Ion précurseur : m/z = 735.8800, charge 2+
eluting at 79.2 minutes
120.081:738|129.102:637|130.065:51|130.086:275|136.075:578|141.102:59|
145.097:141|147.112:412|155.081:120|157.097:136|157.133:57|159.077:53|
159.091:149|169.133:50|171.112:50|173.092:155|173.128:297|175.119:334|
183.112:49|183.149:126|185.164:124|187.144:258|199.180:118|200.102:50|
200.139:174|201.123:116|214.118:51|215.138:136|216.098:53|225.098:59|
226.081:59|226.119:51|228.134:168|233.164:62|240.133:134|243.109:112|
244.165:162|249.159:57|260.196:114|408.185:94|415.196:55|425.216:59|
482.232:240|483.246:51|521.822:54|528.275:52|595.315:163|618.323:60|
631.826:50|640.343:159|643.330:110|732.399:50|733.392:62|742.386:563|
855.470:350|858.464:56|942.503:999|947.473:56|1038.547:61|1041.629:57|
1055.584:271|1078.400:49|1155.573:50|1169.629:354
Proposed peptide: TAQNLSIFLGSYR as its M+1 isotope, 60%; else TAQ[Deamidated]NLSIFLGSYR, 30%
Either deamidation, or the instrument picked a heavier isotope.
Species: Homo sapiens; Neutral mass: 1469.745 Da (M+1 peak)
Peak identities for the first candidate: 120.081 (imm. F) | 136.075 (imm. Y) | 145.097 (a2) | 155.081 (b2-18) | 171.112 (int(LG)) | 173.092 (b2) | 173.128 (int(LS-28)) | 175.119 (y1) | 183.112 (int(LS-18)) | 200.102 (int(AQ)) | 200.139 (int(NL-28)) | 201.123 (int(LS)) | 228.134 (int(NL)) | 243.109 (int(QN)) | 408.185 (y3-17) | 415.196 (b4) | 425.216 (y3) | 482.232 (y4) | 528.275 (b5) | 595.315 (y5) | 640.343 (y11-18^2) | 742.386 (y6) | 855.470 (y7) | 942.503 (y8) | 1055.584 (y9) | 1169.629 (y10)

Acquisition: Organism: Homo sapiens. Experimental condition: run type: fraction series; strain: HEK293; material: cells; dose: 1 mg peptide; fraction: 06. enzyme=trypsin. Fragment ions were generated by HCD.